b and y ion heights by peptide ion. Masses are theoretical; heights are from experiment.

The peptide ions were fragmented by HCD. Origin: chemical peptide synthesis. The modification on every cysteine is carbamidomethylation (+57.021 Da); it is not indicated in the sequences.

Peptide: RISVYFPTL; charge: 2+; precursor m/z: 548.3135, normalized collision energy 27
> 132.10	4 y1
> 233.15	4 y2
> 330.20	29 y3
> 383.72	2 b6++
> 432.24	2 b7++
> 456.29	4 b4
> 477.27	3 y4
> 482.77	2 b8++
> 619.36	26 b5
> 766.42	100 b6
> 964.53	8 b8

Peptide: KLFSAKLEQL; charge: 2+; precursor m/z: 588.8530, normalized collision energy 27
> 132.10	7 y1
> 242.19	18 b2
> 260.16	16 y2
> 389.20	4 y3
> 389.25	12 b3
> 459.28	4 b8++
> 476.29	5 b4
> 502.29	3 y4
> 523.31	20 b9++
> 547.32	23 b5
> 630.38	12 y5
> 675.42	8 b6
> 701.42	12 y6
> 788.45	34 y7
> 917.55	34 b8
> 935.52	100 y8
> 1048.60	48 y9

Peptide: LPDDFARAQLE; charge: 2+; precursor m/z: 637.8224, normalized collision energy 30
> 148.06	10 y1
> 211.14	7 b2
> 261.14	18 y2
> 326.17	4 b3
> 441.20	6 b4
> 507.75	35 b9++
> 564.30	6 b10++
> 581.28	100 y10++
> 616.34	7 y5
> 687.38	13 y6
> 834.45	14 y7
> 949.47	18 y8
> 1014.50	18 b9
> 1064.50	42 y9
> 1161.55	17 y10

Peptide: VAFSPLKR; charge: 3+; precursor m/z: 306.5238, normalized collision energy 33
> 171.11	5 b2
> 175.12	57 y1
> 257.18	42 y4++
> 300.70	14 y5++
> 303.21	23 y2
> 374.23	2 y6++
> 416.30	38 y3
> 513.35	100 y4
> 600.38	84 y5
> 747.45	8 y6

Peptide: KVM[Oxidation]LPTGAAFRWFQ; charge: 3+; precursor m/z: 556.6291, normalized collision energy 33
> 147.08	100 y1
> 228.17	3 b2
> 293.18	3 b5++
> 294.14	24 y2
> 343.70	6 b6++
> 372.21	5 b7++
> 375.21	20 b3
> 392.20	2 y5++
> 407.73	8 b8++
> 427.72	7 y6++
> 480.22	3 y3
> 488.29	72 b4
> 585.34	3 b5
> 590.80	2 y10++
> 594.83	24 b11++
> 636.33	31 y4
> 686.39	9 b6
> 687.87	15 b12++
> 743.41	53 b7
> 761.41	13 b13++
> 783.39	76 y5
> 814.45	27 b8
> 854.43	56 y6
> 885.49	7 b9
> 925.47	8 y7
> 982.49	19 y8
> 1083.54	4 y9

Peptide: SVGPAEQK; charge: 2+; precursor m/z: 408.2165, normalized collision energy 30
> 147.11	9 y1
> 187.11	29 b2
> 244.13	5 b3
> 275.17	15 y2
> 286.66	16 y5++
> 315.17	10 y6++
> 404.21	8 y3
> 475.25	15 y4
> 572.30	16 y5
> 629.33	100 y6

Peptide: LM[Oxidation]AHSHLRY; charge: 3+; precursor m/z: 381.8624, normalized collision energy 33
> 182.08	5 y1
> 294.67	5 y4++
> 332.16	2 b3
> 338.18	20 y2
> 406.71	50 y6++
> 442.23	14 y7++
> 451.27	25 y3
> 515.75	9 y8++
> 588.33	41 y4
> 675.36	100 y5
> 812.42	20 y6
> 883.45	6 y7

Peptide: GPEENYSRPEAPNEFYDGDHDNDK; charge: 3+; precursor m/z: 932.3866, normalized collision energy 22
> 783.31	100 y13++
> 785.84	67 b14++
> 800.32	33 y7
> 859.38	33 b15++
> 915.34	67 y8
> 998.42	33 b17++
> 1053.44	67 y18++
> 1078.41	33 y9
> 1134.98	33 y19++
> 1192.00	67 y20++
> 1230.54	67 b11
> 1256.52	67 y21++

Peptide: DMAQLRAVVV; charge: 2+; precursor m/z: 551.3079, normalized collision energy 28
> 118.09	22 y1
> 217.15	58 y2
> 247.07	30 b2
> 318.11	13 b3
> 358.18	5 b6++
> 393.70	26 b7++
> 428.27	3 y8++
> 443.23	30 b8++
> 446.17	6 b4
> 492.77	10 b9++
> 543.36	12 y5
> 559.25	3 b5
> 656.45	19 y6
> 715.36	9 b6
> 784.50	21 y7
> 786.39	31 b7
> 855.54	36 y8
> 885.46	100 b8
> 984.53	35 b9

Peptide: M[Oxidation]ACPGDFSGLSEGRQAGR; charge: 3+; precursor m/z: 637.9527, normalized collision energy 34
> 175.12	5 y1
> 219.08	9 b2
> 303.18	1 y3
> 322.68	2 y6++
> 379.11	16 b3
> 430.72	1 y8++
> 431.24	1 y4
> 515.77	3 y10++
> 559.29	8 y11++
> 632.82	34 y12++
> 644.36	3 y6
> 690.34	8 y13++
> 718.85	14 y14++
> 767.37	100 y15++
> 847.39	20 y16++
> 882.91	5 y17++

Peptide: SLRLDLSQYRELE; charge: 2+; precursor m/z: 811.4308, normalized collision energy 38
> 148.06	15 y1
> 201.12	46 b2
> 261.14	12 y2
> 357.22	38 b3
> 470.31	8 b4
> 546.29	12 y4
> 585.34	100 b5
> 616.84	35 b10++
> 681.36	31 b11++
> 698.42	23 b6
> 709.35	15 y5
> 711.37	8 y11++
> 737.90	12 b12++
> 767.91	4 y12++
> 785.45	19 b7
> 837.41	12 y6
> 913.51	42 b8
> 924.44	35 y7
> 1037.53	77 y8
> 1076.57	12 b9
> 1152.55	38 y9
> 1265.64	35 y10

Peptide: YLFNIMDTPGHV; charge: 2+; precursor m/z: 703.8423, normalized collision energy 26
> 277.15	74 b2
> 409.22	45 y4
> 424.22	11 b3
> 510.27	32 y5
> 538.27	15 b4
> 625.29	21 y6
> 651.35	17 b5
> 756.33	100 y7
> 869.42	37 y8
> 983.46	43 y9
> 1130.53	75 y10